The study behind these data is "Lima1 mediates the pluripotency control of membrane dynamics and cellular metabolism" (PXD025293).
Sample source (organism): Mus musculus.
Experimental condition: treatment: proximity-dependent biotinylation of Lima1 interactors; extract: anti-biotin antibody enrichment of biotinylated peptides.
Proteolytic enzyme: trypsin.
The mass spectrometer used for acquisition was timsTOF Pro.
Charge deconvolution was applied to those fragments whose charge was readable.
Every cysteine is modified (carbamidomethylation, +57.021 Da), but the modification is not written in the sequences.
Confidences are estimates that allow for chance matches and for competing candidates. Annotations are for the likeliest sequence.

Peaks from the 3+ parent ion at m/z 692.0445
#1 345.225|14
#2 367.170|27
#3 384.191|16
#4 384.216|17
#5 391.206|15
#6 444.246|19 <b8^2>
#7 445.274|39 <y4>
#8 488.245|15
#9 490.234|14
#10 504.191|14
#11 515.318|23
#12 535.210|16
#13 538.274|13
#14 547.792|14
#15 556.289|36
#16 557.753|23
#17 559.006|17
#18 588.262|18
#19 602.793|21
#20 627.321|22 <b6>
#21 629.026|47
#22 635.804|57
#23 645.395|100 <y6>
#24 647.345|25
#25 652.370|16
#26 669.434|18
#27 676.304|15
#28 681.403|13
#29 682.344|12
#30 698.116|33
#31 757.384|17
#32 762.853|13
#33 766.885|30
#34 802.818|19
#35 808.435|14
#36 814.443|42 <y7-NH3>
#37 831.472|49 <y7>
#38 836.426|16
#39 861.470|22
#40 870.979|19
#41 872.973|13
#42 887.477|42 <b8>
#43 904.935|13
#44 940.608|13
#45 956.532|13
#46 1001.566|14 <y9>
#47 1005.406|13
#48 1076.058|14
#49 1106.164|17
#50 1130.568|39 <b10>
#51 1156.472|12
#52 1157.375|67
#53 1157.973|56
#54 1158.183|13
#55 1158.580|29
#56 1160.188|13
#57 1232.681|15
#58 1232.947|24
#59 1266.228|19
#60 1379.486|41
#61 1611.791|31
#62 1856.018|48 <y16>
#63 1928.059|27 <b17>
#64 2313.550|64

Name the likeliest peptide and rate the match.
{"FALASHFLWGLWSIVQAK": "confident"}

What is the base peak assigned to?
Assignment for m/z 645.395: y6, i.e. the last 6 residues (SIVQAK), charge 1+.